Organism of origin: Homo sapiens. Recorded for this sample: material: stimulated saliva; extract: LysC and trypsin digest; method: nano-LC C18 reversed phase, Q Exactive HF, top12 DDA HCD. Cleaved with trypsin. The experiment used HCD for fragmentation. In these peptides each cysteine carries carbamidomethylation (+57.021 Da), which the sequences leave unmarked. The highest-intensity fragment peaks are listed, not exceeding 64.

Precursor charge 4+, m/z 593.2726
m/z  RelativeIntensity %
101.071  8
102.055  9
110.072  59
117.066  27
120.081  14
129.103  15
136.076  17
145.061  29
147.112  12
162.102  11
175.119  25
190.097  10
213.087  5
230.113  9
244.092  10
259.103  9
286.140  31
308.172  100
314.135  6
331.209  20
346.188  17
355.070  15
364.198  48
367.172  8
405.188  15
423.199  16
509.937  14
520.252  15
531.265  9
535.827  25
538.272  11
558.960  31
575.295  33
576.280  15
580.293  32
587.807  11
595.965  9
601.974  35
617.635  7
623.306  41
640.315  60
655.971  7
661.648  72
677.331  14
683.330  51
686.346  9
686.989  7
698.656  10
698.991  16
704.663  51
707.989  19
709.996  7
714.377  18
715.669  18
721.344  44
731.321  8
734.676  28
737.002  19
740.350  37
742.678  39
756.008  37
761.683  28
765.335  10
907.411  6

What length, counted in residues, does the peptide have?
The peptide is 20 residues long.

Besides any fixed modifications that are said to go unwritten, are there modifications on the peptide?
Yes, the peptide has oxidation on M10.

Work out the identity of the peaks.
{"175.119": "y1", "331.209": "y3", "538.272": "y9²⁺", "587.807": "y10²⁺", "531.265": "y13³⁺", "580.293": "y14³⁺", "623.306": "y15³⁺", "661.648": "y16³⁺", "704.663": "y17³⁺", "742.678": "y18³⁺", "761.683": "y19³⁺", "145.061": "b2", "259.103": "b3", "117.066": "a2", "102.055": "immonium E", "120.081": "immonium F"}

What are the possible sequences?
SGNEDEFRNM[+15.9949]VTRCNNVGVR, 99%